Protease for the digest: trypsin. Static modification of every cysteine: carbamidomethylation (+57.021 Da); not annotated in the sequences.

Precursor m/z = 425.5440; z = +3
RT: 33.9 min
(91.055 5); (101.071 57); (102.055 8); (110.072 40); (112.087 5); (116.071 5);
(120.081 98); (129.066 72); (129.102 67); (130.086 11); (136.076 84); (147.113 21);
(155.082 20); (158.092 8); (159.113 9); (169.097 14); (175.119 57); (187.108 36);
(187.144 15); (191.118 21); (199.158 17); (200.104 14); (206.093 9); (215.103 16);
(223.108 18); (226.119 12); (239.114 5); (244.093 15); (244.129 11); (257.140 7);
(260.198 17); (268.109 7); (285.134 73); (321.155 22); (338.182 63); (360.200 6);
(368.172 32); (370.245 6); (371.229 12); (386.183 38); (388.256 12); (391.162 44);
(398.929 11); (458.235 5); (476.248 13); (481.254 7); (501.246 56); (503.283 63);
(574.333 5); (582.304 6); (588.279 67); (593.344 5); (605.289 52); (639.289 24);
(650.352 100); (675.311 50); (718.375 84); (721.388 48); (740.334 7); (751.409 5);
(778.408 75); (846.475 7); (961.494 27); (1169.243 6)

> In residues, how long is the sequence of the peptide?
Its length is 10 residues.

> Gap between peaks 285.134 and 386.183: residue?
Observed 101.049, residue mass 101.048, matched to threonine (T).

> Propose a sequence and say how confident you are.
FHTITSSYYR
Assignment confidence: 99%
Not ruled out: none

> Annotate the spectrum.
y1 +R = 175.119; y2 +Y = 338.182; y3 +Y = 501.246; y4 +S = 588.279; y5 +S = 675.311; b2 +FH = 285.134; b3 +T = 386.183; y1-NH3 = 158.092; y2-NH3 = 321.155; b3-H2O = 368.172; b4-H2O = 481.254; b5-H2O = 582.304; a2 = 257.140; immonium H = 110.072; immonium R-NH3 = 112.087; immonium F = 120.081; immonium Y = 136.076
Another precursor seems to contribute: VDVDKLEETAR [z=3] - b2 = 215.103; y4 = 476.248; y5 = 605.289; y6 = 718.375; y8 = 961.494